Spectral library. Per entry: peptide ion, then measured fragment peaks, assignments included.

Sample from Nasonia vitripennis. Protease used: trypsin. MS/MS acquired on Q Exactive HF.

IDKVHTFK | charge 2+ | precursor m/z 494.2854
<pre>
86.097=1.000 "imm L/I";
129.102=0.791 "y1-H2O";
437.745=0.376 "y7 2+";
147.113=0.348 "y1";
84.081=0.330 "imm K-NH3";
874.477=0.261 "y7";
485.277=0.261 "p-H2O 2+";
631.354=0.245 "y5";
532.288=0.215 "y4";
175.119=0.209;
70.066=0.188;
110.072=0.186 "imm H";
251.150=0.180;
437.202=0.174;
380.235=0.172;
130.086=0.162 "y1-NH3";
436.699=0.161;
229.118=0.151 "b2";
759.453=0.146 "y6";
201.124=0.138 "a2";
72.081=0.128 "imm V";
159.113=0.109;
380.731=0.108;
395.228=0.106 "y3";
371.717=0.104 "y6-NH3 2+";
102.055=0.099;
84.045=0.094;
294.181=0.088 "y2";
244.129=0.087 "internal DK";
226.118=0.087;
136.076=0.087;
166.061=0.083;
606.297=0.079;
234.124=0.072;
735.336=0.066;
476.272=0.046;
415.736=0.045;
239.115=0.043 "internal HT";
120.081=0.043 "imm F";
101.071=0.043
</pre>
Match confidence: 99%

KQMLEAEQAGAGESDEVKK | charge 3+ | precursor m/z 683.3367
<pre>
825.493=1.000;
619.362=0.820;
1019.492=0.512 "y10";
570.261=0.440;
1139.512=0.426;
891.441=0.415 "y8";
830.409=0.302 "b7";
1115.417=0.282;
626.746=0.275;
689.319=0.255;
251.150=0.246 "b4 2+";
1090.530=0.230 "y11";
618.359=0.187;
630.330=0.175 "b5";
1116.448=0.174;
285.157=0.172;
701.365=0.159 "b6";
414.199=0.159;
958.473=0.153 "b8";
214.120=0.152;
147.113=0.149 "y1";
705.380=0.144 "y6";
645.663=0.127;
953.592=0.126;
510.253=0.123 "y10 2+";
986.403=0.122;
359.028=0.115;
799.835=0.108;
234.124=0.072;
240.135=0.071 "b2-NH3";
962.479=0.070 "y9";
166.061=0.068;
446.223=0.066 "y8 2+";
175.119=0.065;
834.416=0.064 "y7";
835.862=0.064;
1141.529=0.063;
663.681=0.062;
577.339=0.060;
228.171=0.059
</pre>
Match confidence: 99%